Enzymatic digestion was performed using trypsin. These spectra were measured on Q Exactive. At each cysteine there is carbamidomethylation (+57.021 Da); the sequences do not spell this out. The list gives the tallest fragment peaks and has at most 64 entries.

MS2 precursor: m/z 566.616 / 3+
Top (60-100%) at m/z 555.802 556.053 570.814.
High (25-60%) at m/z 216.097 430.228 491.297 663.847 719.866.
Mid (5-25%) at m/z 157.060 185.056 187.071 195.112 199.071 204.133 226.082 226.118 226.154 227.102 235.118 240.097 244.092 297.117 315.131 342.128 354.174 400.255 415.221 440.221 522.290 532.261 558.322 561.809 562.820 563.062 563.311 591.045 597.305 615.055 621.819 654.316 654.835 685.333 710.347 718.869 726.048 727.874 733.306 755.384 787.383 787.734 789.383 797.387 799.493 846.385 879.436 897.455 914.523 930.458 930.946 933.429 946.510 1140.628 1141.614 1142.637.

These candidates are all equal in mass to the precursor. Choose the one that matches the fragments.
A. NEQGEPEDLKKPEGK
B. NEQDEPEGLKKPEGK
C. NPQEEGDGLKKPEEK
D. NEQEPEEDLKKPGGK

NEQGEPEDLKKPEGK, candidate A. b and y ions with a match: 12 for A, 8 for B, 1 for C and 4 for D.

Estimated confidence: 0.99
Peaks accounted for: y(2) 204.133; y(4) 430.228; y(5) 558.322; y(7) 799.493; y(7)(2+) 400.255; y(8) 914.523; y(9)(2+) 522.290; y(10) 1140.628; y(10)(2+) 570.814; y(12)(2+) 663.847; y(13)(2+) 727.874; b(2) 244.092; y(10)-H2O(2+) 561.809; y(12)-H2O(2+) 654.835; y(13)-H2O(2+) 718.869; b(2)-H2O 226.082; a(2) 216.097; int EQG-H2O 297.117; int EQG 315.131; int PED 342.128